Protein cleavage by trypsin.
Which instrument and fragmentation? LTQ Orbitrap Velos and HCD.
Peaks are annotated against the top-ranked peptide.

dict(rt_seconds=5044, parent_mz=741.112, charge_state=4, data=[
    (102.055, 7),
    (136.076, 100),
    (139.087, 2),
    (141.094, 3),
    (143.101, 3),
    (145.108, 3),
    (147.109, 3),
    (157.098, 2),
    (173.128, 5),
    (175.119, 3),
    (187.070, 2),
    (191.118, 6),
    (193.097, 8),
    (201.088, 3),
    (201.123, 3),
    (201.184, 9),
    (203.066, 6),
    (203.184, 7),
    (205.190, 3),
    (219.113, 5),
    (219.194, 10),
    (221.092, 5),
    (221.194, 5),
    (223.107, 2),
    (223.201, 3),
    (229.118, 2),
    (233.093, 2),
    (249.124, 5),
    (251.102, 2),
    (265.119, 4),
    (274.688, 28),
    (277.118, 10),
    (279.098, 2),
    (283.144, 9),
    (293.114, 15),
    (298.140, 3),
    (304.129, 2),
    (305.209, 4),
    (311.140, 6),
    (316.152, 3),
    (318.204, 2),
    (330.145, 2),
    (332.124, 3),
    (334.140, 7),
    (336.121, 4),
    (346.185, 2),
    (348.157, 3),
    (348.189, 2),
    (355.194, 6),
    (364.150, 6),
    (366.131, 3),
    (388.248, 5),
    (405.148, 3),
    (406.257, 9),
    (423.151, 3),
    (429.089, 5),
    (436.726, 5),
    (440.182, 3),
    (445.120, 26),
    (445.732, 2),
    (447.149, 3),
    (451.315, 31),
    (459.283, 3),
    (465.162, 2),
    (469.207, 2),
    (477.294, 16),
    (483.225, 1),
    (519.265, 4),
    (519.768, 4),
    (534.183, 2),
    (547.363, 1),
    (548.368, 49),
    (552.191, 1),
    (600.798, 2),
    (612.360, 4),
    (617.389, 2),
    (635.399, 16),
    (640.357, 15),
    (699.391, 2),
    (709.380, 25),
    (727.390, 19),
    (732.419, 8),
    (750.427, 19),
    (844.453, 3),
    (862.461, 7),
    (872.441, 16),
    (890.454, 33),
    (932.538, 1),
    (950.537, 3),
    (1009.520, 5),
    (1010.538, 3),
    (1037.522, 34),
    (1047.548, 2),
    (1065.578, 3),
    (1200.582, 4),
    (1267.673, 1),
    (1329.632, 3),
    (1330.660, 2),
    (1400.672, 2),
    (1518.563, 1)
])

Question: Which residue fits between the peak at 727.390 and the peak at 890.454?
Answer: The gap amounts to 163.064; the matching residue is tyrosine (Y) at residue mass 163.063.

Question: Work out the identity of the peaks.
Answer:
136.076 → immonium Y
548.368 → y2
1037.522 → b6
890.454 → b5
451.315 → y1
274.688 → y2^2
709.380 → b4-H2O
727.390 → b4
750.427 → y4
635.399 → y3
477.294 → b2
872.441 → b5-H2O
640.357 → b3
293.114 → internal-YE
277.118 → internal-FE
283.144 → internal-YF-CO
406.257 → b1
193.097 → internal-GY-CO
732.419 → y4-H2O
862.461 → a5
334.140 → internal-FEG
102.055 → immonium E
191.118 → internal-AF-CO
311.140 → internal-YF
364.150 → internal-YEA
203.066 → internal-DS
1009.520 → a6
173.128 → internal-SI-CO
249.124 → internal-FE-CO
221.092 → internal-GY
219.113 → internal-AF
1200.582 → b7
265.119 → internal-YE-CO
612.360 → a3
305.209 → cleaved tag
336.121 → internal-GYD
201.088 → internal-EA
1010.538 → a6 M+1
459.283 → b2-H2O
201.123 → internal-SI
1329.632 → b8
423.151 → internal-GYDS
1065.578 → y7
316.152 → internal-DSI
950.537 → y6
298.140 → internal-DSI-H2O
366.131 → internal-YDS
440.182 → internal-FYE
348.157 → internal-EAF
318.204 → y3^2
279.098 → internal-YD
229.118 → internal-ID
223.107 → internal-YS-CO
187.070 → internal-EG
251.102 → internal-YS
1047.548 → y7-H2O
699.391 → a4
617.389 → y3-H2O
1400.672 → b9
233.093 → internal-YS-H2O
465.162 → internal-EGYD
330.145 → internal-EAF-H2O
932.538 → y6-H2O

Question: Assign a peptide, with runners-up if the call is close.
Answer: (+304.21)-TAYSYFYEAFEGYDSIDSPK(+304.21)
Certainty: very high, 99%
Runners-up: -